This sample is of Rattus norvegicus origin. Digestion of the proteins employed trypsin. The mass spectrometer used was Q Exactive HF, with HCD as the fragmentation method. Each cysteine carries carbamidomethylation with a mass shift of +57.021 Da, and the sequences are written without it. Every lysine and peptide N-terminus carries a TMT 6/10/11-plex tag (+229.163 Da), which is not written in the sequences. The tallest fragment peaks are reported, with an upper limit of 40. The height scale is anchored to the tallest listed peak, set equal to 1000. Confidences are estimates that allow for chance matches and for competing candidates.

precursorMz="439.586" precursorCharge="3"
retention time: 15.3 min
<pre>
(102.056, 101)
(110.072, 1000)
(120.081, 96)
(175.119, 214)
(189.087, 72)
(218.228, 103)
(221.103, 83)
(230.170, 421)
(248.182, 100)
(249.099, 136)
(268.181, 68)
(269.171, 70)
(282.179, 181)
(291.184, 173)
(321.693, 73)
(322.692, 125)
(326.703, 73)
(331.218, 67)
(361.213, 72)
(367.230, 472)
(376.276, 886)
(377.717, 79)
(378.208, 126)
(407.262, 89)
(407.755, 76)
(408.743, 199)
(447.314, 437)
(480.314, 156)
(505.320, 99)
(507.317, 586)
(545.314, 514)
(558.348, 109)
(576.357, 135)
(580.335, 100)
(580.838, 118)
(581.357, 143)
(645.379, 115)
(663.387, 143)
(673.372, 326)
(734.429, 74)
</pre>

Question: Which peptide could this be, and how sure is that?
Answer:
* TVDQHMK: 99%

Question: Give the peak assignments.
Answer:
| m/z | ion |
|---|---|
| 376.276 | y1 |
| 507.317 | y2 |
| 322.692 | y3^2 |
| 331.218 | b1 |
| 545.314 | b3 |
| 673.372 | b4 |
| 378.208 | y4-17^2 |
| 645.379 | a4 |
| 110.072 | Imm-H |
| 230.170 | cleaved tag |
Probable second peptide in the scan: HLTASEAK, 3+, precursor 438.93. Ions: y2 447.314, b2 480.314, y3 576.357, b3 581.357, y4 663.387, y5 734.429